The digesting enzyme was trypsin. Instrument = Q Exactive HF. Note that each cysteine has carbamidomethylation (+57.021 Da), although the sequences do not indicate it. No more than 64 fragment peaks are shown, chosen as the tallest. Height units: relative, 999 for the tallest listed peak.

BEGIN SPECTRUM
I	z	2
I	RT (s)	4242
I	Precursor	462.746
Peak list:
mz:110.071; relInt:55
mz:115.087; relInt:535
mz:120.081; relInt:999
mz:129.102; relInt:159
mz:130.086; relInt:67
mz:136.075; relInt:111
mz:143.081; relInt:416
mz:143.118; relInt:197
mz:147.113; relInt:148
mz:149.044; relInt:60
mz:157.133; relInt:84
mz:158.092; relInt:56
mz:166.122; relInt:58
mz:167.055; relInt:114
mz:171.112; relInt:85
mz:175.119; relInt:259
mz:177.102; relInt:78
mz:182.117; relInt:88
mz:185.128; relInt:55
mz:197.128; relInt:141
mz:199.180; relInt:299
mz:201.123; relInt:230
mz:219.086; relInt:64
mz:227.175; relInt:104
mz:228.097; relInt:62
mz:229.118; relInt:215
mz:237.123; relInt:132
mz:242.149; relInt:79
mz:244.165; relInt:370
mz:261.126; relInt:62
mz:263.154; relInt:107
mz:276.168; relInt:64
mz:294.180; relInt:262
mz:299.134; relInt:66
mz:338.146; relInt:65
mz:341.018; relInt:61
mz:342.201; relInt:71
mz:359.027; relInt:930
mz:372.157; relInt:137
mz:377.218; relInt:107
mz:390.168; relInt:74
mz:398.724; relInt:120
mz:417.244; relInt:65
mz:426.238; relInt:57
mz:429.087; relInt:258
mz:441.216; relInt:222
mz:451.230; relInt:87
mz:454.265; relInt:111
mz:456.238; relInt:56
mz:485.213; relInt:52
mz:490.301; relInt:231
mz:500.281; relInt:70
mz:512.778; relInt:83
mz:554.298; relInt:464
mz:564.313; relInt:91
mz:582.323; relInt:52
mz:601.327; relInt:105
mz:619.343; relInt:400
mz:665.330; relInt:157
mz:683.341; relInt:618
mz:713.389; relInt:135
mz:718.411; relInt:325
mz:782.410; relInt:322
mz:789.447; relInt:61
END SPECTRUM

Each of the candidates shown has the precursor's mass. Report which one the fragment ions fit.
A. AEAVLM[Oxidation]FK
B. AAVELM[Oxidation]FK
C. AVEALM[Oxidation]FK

B; AAVELM[Oxidation]FK. Matches (b and y ions) = 4 for A, 8 for B and 5 for C.

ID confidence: 0.99
Labelled peaks: y1 (147.113); y2 (294.180); y3 (441.216); y4 (554.298); y5 (683.341); y6 (782.410); b2 (143.081); b3 (242.149); y1-H2O (129.102); y1-NH3 (130.086); y2-H2O (276.168); y3-CH4SO (377.218); y4-CH4SO (490.301); y5-CH4SO (619.343); y5-H2O (665.330); y6-CH4SO (718.411); y7-CH4SO (789.447); a2 (115.087); internal VEL (342.201); internal ELM[Oxidation]-H2O (372.157); internal ELM[Oxidation] (390.168); F immonium (120.081)